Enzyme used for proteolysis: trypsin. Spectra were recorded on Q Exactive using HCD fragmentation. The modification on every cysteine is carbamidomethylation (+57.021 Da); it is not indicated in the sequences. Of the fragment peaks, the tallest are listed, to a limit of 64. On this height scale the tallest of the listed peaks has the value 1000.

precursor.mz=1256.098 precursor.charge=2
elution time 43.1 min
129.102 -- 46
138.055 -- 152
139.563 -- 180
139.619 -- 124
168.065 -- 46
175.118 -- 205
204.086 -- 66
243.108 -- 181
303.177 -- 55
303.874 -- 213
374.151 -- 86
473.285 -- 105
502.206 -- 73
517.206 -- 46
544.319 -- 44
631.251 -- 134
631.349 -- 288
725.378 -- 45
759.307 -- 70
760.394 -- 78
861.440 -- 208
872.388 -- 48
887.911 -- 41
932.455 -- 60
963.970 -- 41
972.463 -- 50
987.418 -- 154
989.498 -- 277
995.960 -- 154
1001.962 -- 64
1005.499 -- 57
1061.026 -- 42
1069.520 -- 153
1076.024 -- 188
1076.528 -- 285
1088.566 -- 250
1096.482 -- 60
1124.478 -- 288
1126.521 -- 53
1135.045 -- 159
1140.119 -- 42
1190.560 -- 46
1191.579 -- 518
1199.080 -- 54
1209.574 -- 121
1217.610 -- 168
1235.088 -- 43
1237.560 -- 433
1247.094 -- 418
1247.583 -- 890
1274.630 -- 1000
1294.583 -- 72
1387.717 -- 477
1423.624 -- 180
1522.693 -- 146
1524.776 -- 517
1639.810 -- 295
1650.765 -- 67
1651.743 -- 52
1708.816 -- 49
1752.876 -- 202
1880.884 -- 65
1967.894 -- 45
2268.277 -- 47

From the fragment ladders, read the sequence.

Charge 2+ and m/z 1256.098 put the neutral mass of the precursor at 2510.181 Da.

Reading the y ions from the C-terminus, with water plus a proton (19.018) as the start:
y1 175.118: +156.100 = R
y2 303.177: +128.059 = Q
y4 473.285: +170.108 = a gap, perhaps A + V, or G + L/I
y5 544.319: +71.034 = A
y6 631.349: +87.030 = S
y7 760.394: +129.045 = E
y8 861.440: +101.046 = T
y9 989.498: +128.058 = Q
y10 1088.566: +99.068 = V
y11 1217.610: +129.044 = E
y12 1274.630: +57.020 = G
y13 1387.717: +113.087 = L/I
y14 1524.776: +137.059 = H
y15 1639.810: +115.034 = D
y16 1752.876: +113.066 = L/I
Interval from the last y ion to the full peptide (MH+): 758.31 = residues left unassigned

b ions in order from the N-terminus, measured from a proton (1.007):
b2 243.108: +242.101 = a gap, perhaps N + Q
b3 374.151: +131.043 = M
b4 502.206: +128.055 = Q
b5 631.251: +129.045 = E
b6 759.307: +128.056 = Q
b7 872.388: +113.081 = L/I
b8 987.418: +115.030 = D
b9 1124.478: +137.060 = H
b10 1237.560: +113.082 = L/I
b11 1294.583: +57.023 = G
b12 1423.624: +129.041 = E
b13 1522.693: +99.069 = V
b14 1650.765: +128.072 = Q

These steps get as far as [gap 242.101]MQEQLDHLGEVQTESA[gap 170.108]QR, leaving the gaps open. L = Leu or Ile.

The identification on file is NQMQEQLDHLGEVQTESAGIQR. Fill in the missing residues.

NQ accounts for the 242.101 gap (calc. 242.102).
GI accounts for the 170.108 gap (calc. 170.106).
The whole peptide comes to 2510.182 Da, against 2510.181 measured.

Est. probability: 99%
Matched peaks: 175.118 -> y1 | 243.108 -> b2 | 303.177 -> y2 | 374.151 -> b3 | 473.285 -> y4 | 502.206 -> b4 | 517.206 -> int QMQE | 544.319 -> y5 | 631.251 -> b5 | 631.349 -> y6 | 759.307 -> b6 | 760.394 -> y7 | 861.440 -> y8 | 872.388 -> b7 | 932.455 -> y17-NH3++ | 987.418 -> b8 | 989.498 -> y9 | 1005.499 -> y18++ | 1069.520 -> y19++ | 1088.566 -> y10 | 1096.482 -> a9 | 1124.478 -> b9 | 1135.045 -> y20++ | 1190.560 -> y21-NH3++ | 1199.080 -> y21++ | 1209.574 -> a10 | 1217.610 -> y11 | 1237.560 -> b10 | 1247.094 -> p-H2O++ | 1247.583 -> p-NH3++ | 1274.630 -> y12 | 1294.583 -> b11 | 1387.717 -> y13 | 1423.624 -> b12 | 1522.693 -> b13 | 1524.776 -> y14 | 1639.810 -> y15 | 1650.765 -> b14 | 1752.876 -> y16